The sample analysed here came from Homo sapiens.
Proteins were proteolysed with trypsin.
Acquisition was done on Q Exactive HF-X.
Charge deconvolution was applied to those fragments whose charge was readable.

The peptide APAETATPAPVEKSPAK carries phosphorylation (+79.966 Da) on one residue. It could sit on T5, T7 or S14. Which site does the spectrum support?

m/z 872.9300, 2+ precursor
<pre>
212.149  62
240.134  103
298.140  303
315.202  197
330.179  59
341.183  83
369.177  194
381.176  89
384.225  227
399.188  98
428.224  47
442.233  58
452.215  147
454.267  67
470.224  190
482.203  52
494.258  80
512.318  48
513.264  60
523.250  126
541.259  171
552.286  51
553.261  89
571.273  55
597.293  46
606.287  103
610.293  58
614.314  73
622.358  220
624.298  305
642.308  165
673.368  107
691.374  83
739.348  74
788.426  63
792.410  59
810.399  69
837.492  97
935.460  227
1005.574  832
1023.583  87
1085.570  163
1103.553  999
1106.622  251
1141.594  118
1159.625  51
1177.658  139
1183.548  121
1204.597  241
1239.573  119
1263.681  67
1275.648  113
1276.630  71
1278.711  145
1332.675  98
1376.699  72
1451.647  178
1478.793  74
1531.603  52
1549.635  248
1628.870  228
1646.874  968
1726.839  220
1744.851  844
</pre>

Ion(s) b7 at 642.308, y8 at 935.460 and y10 at 1103.553: match for S14, no match for T7. Looking at y8 at 935.460, y10 at 1103.553 and y11 at 1204.597, the match is with S14, not with T5. Modified at S14: APAETATPAPVEKS(ph)PAK.

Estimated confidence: 99%
Fragment matches:
240.13: b3
298.14: internal PAE
315.20: y3
341.18: a4
369.18: b4
384.23: y4-H3PO4
399.19: internal PAET
452.22: b5-H2O
454.27: internal PVEK
470.22: b5
482.20: y4
494.26: internal PAPVE
512.32: y5-H3PO4
513.26: a6
523.25: b6-H2O
541.26: b6
552.29: y10++
571.27: internal PAETAT
610.29: y5
614.31: a7
622.36: internal PAPVEK
624.30: b7-H2O
642.31: b7
739.35: b8
788.43: y16-H3PO4++
810.40: b9
837.49: y8-H3PO4
935.46: y8
1005.57: y10-H3PO4
1103.55: y10
1106.62: y11-H3PO4
1177.66: y12-H3PO4
1204.60: y11
1263.68: b13
1275.65: y12
1278.71: y13-H3PO4
1332.68: b14-H3PO4
1376.70: y13
1478.79: y15-H3PO4
1744.85: precursor